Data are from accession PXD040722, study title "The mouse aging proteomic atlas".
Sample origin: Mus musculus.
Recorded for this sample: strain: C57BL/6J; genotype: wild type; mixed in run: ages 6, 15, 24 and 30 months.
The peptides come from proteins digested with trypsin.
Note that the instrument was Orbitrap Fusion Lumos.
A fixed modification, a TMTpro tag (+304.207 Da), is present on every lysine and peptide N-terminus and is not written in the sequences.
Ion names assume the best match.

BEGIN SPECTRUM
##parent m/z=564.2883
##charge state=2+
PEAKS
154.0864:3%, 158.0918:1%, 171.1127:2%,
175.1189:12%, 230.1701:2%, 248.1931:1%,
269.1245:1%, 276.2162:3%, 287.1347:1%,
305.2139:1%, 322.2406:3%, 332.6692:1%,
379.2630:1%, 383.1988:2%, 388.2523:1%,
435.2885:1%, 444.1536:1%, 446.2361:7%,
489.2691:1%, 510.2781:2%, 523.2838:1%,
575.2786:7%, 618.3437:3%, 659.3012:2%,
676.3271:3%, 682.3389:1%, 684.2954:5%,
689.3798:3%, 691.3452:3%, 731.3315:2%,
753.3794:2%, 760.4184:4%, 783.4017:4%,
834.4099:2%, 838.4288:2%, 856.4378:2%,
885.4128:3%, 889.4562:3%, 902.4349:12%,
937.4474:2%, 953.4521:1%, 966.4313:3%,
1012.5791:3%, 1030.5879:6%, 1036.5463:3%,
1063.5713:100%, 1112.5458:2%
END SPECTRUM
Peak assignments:
175.1189,y1
446.2361,y4
575.2786,y5
676.3271,y6
682.3389,b3
753.3794,b4
953.4521,b6
158.0918,y1-NH3
287.1347,y2-NH3
659.3012,y6-NH3
618.3437,b3-CH4SO
689.3798,b4-CH4SO
760.4184,b5-CH4SO
889.4562,b6-CH4SO
305.2139,whole tag
Best hit: M(ox)TEAAER (high, 99%)
Modifications: oxidation on M1
Elemental formula: C39[13C]7H79N11[15N]2O17S
Monoisotopic mass: 1126.5613 Da
Mass error: +0.6 ppm
Explained intensity: 23%
Cleavages seen: 5 of 6
Measured neutral mass: 1126.562 Da
Order not fixed by the main ion series: A5-E6